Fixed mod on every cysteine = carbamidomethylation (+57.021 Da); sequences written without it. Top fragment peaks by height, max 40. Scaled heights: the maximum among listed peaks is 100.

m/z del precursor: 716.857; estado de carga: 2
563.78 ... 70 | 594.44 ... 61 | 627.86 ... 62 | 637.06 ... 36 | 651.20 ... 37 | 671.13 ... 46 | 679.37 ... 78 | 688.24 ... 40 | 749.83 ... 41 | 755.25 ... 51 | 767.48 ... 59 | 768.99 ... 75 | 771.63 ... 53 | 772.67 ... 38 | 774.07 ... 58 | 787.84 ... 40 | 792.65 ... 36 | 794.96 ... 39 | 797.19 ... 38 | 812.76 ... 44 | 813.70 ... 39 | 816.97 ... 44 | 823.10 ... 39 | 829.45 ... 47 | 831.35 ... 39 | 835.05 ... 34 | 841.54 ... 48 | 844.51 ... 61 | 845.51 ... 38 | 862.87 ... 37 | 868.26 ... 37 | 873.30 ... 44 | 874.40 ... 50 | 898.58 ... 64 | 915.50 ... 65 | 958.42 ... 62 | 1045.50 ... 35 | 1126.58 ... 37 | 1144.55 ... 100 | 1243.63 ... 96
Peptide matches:
1. DESWAQKISVVNG, 99%
Modifications: none | Chemical formula: C62H97N17O22 | Intensity explained: 24% | Bonds covered: 6 of 12 | Source protein: L-2-aminoadipate reductase (lys1, P40976) | Protein's organism: Schizosaccharomyces pombe | Precursor neutral mass: 1431.699 Da | Order not fixed by the main ion series: D1-W4, Q6-I8, N12-G13
Peak annotations: y8 844.51, y8 isotope 845.51, y9 915.50, b8 958.42, b9 1045.50, b10-H2O 1126.58, b10 1144.55, b11 1243.63

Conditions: The sample was obtained from Schizosaccharomyces pombe OY26. Experimental condition: strain: oy26; material: whole cell lysate; extract: in-gel digest with AspN. The sample was digested using Asp-N. Instrument and fragmentation method: LTQ Orbitrap Elite, CID. MS2 resolution: low (0.5 m/z tolerance).